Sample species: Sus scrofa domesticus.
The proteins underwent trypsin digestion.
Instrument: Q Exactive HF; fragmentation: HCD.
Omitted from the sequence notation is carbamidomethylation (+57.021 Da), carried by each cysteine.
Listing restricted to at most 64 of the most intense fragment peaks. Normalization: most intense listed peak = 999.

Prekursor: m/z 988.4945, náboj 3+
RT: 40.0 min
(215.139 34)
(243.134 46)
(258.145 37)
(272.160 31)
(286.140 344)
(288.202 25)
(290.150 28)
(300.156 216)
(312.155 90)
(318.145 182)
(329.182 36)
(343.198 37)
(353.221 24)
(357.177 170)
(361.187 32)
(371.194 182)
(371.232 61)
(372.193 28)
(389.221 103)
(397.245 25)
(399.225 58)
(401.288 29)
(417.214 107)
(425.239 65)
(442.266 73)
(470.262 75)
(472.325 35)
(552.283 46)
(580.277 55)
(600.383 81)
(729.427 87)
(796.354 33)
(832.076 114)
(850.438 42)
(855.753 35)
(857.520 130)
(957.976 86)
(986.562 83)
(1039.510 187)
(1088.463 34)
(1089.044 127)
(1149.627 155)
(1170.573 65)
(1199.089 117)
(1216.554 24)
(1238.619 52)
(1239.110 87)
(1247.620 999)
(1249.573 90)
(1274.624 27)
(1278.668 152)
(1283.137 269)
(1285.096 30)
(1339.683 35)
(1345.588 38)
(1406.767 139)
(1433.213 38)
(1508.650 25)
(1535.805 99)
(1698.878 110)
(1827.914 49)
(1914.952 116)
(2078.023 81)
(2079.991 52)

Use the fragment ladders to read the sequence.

Given a precursor m/z of 988.4945 and a charge of 3+, the neutral mass equals 2962.462 Da.

y series read C-terminus first; origin at water plus a proton (19.018):
y2 288.202: +269.184 = a gap that may be L/I + R (this step gives no order)
y3 401.288: +113.086 = L/I
y4 472.325: +71.037 = A
y5 600.383: +128.058 = Q
y6 729.427: +129.044 = E
y7 857.520: +128.093 = K
y8 986.562: +129.042 = E
y9 1149.627: +163.065 = Y
y10 1278.668: +129.041 = E
y11 1406.767: +128.099 = K
y12 1535.805: +129.038 = E
y13 1698.878: +163.073 = Y
y14 1827.914: +129.036 = E
y15 1914.952: +87.038 = S
y16 2078.023: +163.071 = Y
Last y -> MH+ (whole peptide): 885.45 = an open gap

b-ion series, N-terminus onward, starting at 1.007 (a proton):
b? 286.140: +285.133 = a gap that may be E + R, or V + W (this step gives no order)
b? 399.225: +113.085 = L/I
b? 470.262: +71.037 = A

From b 470.262, y 2078.023 and the neutral mass: 416.19 = an open gap

What the steps support is <285.133>LA<416.19>YSEYEKEYEKEQAL<269.184>; they leave the rest open. L is written for L/I.

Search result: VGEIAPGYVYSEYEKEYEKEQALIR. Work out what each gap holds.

VGE accounts for the 285.133 gap (calc. 285.132).
PGYV accounts for the 416.19 gap (calc. 416.206).
IR accounts for the 269.184 gap (calc. 269.185).
Its calculated mass is 2962.460 Da, and the precursor gives 2962.462.

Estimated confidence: 0.99
Fragment matches: {"y20++": 1247.620, "b3": 286.140, "y21++": 1283.137, "int. GEI": 300.156, "y16++": 1039.510, "int. PGY": 318.145, "int. GEIA": 371.194, "y9": 1149.627, "y10": 1278.668, "y11": 1406.767, "y7": 857.520, "y17++": 1089.044, "y19++": 1199.089, "y15": 1914.952, "y13": 1698.878, "int. PGYV": 417.214, "y12": 1535.805, "y20-NH3++": 1239.110, "y6": 729.427, "y15++": 957.976, "y8": 986.562, "y5": 600.383, "y16": 2078.023, "b5": 470.262, "a5": 442.266, "y18++": 1170.573, "a4": 371.232, "b4": 399.225, "int. PGYVY": 580.277, "y20-H2O++": 1238.619, "y14": 1827.914, "int. EI": 243.134, "a3": 258.145, "y22++": 1339.683, "y4": 472.325, "int. EI-CO": 215.139, "y3": 401.288, "y21-NH3++": 1274.624, "y2": 288.202}